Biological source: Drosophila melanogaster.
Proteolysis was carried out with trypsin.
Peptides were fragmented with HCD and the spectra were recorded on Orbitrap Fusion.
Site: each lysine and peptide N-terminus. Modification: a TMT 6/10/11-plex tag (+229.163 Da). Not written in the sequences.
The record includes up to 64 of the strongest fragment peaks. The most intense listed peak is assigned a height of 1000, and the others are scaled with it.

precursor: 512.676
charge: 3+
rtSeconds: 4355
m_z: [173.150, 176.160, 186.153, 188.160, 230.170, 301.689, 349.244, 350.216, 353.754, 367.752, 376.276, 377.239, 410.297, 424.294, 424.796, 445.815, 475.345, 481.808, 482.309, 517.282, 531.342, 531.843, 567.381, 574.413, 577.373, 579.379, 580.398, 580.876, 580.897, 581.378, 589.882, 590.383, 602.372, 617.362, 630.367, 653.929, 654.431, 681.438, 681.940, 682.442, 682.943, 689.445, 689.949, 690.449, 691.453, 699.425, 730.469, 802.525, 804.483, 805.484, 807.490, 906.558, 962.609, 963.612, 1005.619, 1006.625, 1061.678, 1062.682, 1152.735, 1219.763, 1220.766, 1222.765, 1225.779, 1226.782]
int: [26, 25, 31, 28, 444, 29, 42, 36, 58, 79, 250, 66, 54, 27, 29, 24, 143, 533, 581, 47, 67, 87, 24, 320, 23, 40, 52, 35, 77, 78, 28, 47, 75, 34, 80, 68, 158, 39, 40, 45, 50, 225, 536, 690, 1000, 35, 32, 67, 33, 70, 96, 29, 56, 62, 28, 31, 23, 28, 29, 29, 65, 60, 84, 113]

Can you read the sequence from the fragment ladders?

The precursor, m/z 512.676 with charge state 3+, has neutral mass 1535.006 Da.

y-ion series, C-terminus onward, starting at 19.018 (water plus a proton):
y1 376.276: +357.258 = K(+229.16)
y2 475.345: +99.069 = V
y3 574.413: +99.068 = V
y4 689.445: +115.032 = D
y5 802.525: +113.080 = L/I
MH+ - last y ion: 733.49 = a gap, perhaps F + K(+229.16), after taking off the terminal +229.16

b series, read from the N-terminus, starting from a proton (1.007):
b1 377.239: +376.232 = F with the terminal +229.16
b? 962.609: +585.370 = residues not identified by this step
b? 1061.678: +99.069 = V
Beyond the last b ion, up to the whole peptide (MH+, less water): 456.32 = a gap, perhaps K(+229.16) + V

b 377.239 plus y 802.525 differs from the neutral mass plus two protons by 357.26 = K(+229.16)

Match: FKIDVVK, calculated mass 1535.006 Da. Note that the steps do not separate L from I.

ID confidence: 99%
Ion assignments:
230.170,intact tag
349.244,a1
367.752,b2(2+)
376.276,y1
377.239,b1
424.294,b3(2+)
424.796,b3(2+)+i
475.345,y2
481.808,b4(2+)
482.309,b4(2+)+i
531.342,b5(2+)
531.843,b5(2+)+i
574.413,y3
580.398,y6(2+)
580.876,b6(2+)
689.445,y4
802.525,y5
962.609,b4
963.612,b4+i
1061.678,b5
1062.682,b5+i